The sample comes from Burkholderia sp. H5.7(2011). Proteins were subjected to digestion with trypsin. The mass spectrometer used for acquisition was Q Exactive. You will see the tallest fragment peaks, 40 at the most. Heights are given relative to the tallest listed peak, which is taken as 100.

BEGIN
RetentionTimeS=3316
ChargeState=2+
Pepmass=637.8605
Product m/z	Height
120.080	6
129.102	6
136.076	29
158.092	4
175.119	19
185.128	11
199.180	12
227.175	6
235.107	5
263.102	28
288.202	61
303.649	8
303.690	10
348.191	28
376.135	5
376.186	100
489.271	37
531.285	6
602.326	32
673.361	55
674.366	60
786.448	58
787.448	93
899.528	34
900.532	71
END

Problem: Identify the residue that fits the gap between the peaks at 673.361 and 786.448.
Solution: Between the peaks lies a gap of 113.087, matching leucine or isoleucine (L/I), for which the residue mass is 113.084.

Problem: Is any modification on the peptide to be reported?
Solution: Yes, acetylation on the N-terminus.

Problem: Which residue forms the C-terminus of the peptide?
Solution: R (arginine).

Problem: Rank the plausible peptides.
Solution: (ac)-AYVIIAAQDIR 0.99

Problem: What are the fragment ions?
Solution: imm Y = 136.076, y(1)-NH3 = 158.092, y(1) = 175.119, internal-IA = 185.128, internal-II-CO = 199.180, internal-II = 227.175, y(2) = 288.202, a(3) = 348.191, b(3) = 376.186, b(4) = 489.271, y(4) = 531.285, y(5) = 602.326, y(6) = 673.361, y(7) = 786.448, y(8) = 899.528